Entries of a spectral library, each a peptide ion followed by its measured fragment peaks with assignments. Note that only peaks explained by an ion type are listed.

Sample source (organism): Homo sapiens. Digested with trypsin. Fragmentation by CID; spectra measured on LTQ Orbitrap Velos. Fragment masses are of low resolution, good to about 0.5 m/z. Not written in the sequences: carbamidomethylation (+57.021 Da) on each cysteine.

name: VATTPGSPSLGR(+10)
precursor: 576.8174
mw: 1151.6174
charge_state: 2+
#Mass;Abundance;annotation
185.10;6.4;y1
337.28;6.9;y3-H2O
355.21;31.2;y3
356.26;5.8;y3 isotope
373.31;6.5;b4
390.58;33.4;y8++
441.39;5.8;y9++
518.35;12.0;y11-H2O++
539.21;16.2;y5
614.18;5.8;b7
683.40;12.4;y7
780.37;100.0;y8
781.34;42.6;y8 isotope
881.47;5.6;y9
982.46;6.9;y10
$$$$
How sure: 99%

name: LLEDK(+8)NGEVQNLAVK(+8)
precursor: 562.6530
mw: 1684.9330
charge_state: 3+
#Mass;Abundance;annotation
227.18;4.2;b2
608.41;5.6;y11++
666.33;12.0;y12++
680.42;10.2;y6
721.23;26.9;b6
721.87;18.3;y13-NH3++ or y13-H2O++
730.53;100.0;y13++
779.60;5.0;y7
787.01;16.1;y14++
$$$$
How sure: 99%